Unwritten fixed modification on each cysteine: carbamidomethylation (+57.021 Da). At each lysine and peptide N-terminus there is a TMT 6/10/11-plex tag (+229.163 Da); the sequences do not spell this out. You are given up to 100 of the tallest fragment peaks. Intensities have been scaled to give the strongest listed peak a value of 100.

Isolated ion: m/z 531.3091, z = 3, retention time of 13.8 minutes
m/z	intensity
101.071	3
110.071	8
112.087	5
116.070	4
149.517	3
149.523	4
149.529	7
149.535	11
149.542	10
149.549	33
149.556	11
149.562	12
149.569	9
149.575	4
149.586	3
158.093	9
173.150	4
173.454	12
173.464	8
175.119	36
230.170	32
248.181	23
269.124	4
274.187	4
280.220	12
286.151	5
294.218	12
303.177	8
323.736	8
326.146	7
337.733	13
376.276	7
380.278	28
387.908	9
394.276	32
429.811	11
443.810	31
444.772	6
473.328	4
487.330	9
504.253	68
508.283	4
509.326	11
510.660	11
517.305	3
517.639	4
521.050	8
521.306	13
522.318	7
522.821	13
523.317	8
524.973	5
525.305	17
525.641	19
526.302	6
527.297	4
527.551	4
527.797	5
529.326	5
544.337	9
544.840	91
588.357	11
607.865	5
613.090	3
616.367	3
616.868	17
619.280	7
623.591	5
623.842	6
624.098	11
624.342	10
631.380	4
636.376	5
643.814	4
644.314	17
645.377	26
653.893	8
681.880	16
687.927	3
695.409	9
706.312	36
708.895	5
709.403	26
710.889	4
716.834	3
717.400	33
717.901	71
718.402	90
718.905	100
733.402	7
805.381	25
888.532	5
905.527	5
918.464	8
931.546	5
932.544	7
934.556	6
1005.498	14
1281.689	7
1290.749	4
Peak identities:
- 175.119: y1
- 303.177: y2
- 504.253: y5
- 619.280: y6
- 706.312: y7
- 805.381: y8
- 918.464: y9
- 1005.498: y10
- 294.218: b1^2+
- 337.733: b2^2+
- 394.276: b3^2+
- 443.810: b4^2+
- 487.330: b5^2+
- 544.840: b6^2+
- 588.357: b7^2+
- 616.868: b8^2+
- 645.377: b9^2+
- 709.403: b10^2+
- 158.093: y1-17
- 286.151: y2-17
- 607.865: b8-18^2+
- 636.376: b9-18^2+
- 525.305: precursor-18^3+
- 101.071: immonium Q
- 112.087: immonium R-17
- 230.170: cleaved tag
- 525.641: precursor-18^3+ isotope
First choice: KSLVSDSGGQR
Confidence: 0.99
Mods: only the fixed ones | Monoisotopic mass: 1590.9095 Da | Mass error: -2.5 ppm | Matched intensity: 41% | Backbone bonds with an ion: 10 of 10 | From protein: Coiled-coil domain-containing protein 7 (CCDC7, Q96M83) | Position in protein: 453-463 | Taxon: Homo sapiens

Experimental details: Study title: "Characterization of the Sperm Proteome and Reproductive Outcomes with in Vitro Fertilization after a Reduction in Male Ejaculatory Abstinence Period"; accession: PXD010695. The specimen is from Homo sapiens. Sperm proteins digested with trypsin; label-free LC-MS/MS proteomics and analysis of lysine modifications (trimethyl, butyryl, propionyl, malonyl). Conditions of this sample: material: sperm from semen; clinical group: normal. Protein digestion was performed with trypsin. Measured on Orbitrap Fusion (HCD).